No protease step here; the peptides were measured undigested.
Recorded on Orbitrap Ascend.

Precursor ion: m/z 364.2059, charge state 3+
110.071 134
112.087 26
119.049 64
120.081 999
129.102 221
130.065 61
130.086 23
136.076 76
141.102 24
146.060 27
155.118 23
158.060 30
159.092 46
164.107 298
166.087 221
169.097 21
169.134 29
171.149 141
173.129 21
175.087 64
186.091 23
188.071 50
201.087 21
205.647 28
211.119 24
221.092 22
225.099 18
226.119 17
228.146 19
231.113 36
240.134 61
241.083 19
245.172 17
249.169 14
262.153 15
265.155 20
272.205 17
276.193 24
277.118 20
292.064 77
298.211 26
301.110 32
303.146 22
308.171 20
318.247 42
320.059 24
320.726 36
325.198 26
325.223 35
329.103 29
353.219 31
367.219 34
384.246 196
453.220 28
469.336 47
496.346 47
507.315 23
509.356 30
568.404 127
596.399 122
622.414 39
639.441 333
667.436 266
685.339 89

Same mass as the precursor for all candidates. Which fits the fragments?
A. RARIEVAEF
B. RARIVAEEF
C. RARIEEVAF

B fits best. Matched ions (b and y): 4 for A, 6 for B and 4 for C.

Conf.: very high
Ion assignments: 112.087 Imm-R-NH3, 120.081 Imm-F, 166.087 y(1), 211.119 b(2)-NH3, 228.146 b(2), 249.169 b(4)++, 277.118 y(2)-H2O, 367.219 b(3)-NH3, 384.246 b(3), 568.404 a(5), 596.399 b(5), 639.441 a(6), 667.436 b(6)